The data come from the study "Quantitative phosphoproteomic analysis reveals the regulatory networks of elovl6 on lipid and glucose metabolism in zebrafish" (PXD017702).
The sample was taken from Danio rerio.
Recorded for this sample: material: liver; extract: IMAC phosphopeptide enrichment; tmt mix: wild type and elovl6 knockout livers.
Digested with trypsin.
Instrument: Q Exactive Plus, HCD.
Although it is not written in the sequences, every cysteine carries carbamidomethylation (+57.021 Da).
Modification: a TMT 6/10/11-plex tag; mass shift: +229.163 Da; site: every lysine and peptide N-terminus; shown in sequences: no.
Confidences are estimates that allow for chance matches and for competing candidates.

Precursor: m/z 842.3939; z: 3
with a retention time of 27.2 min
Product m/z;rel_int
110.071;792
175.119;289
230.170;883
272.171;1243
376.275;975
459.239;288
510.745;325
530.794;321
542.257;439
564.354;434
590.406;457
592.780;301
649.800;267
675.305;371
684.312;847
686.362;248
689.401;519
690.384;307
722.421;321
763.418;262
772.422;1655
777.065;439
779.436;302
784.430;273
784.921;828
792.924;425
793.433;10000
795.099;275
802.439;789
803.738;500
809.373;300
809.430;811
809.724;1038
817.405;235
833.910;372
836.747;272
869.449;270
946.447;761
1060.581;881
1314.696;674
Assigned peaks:
376.28 → y1 +K
590.41 → y3 +TI
1060.58 → y8
530.79 → y8^2
459.24 → b2 +ND
686.36 → b4 +IN
817.41 → b5 +M
946.45 → b6 +E
542.26 → b7^2 +H
592.78 → b8^2 +T
649.80 → b9^2 +N
684.31 → b10-H3PO4^2
110.07 → immonium H
230.17 → tag ion
Best match: NDINMEHTNS(ph)PGSNDTIK
Probability: 0.99
Other candidates: nothing close
Chemical formula: C95[13C]8H168N27[15N]2O40PS | Explained intensity: 25% | Backbone bonds with an ion: 10 of 17 | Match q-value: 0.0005 | Source protein: Mitogen-activated protein kinase kinase kinase 7 (map3k7, A0A8M3AT57) | Species: Danio rerio | Neutral mass: 2524.160 Da | Order not fixed by the main ion series: N1-D2, I3-N4, P11-D15, T16-I17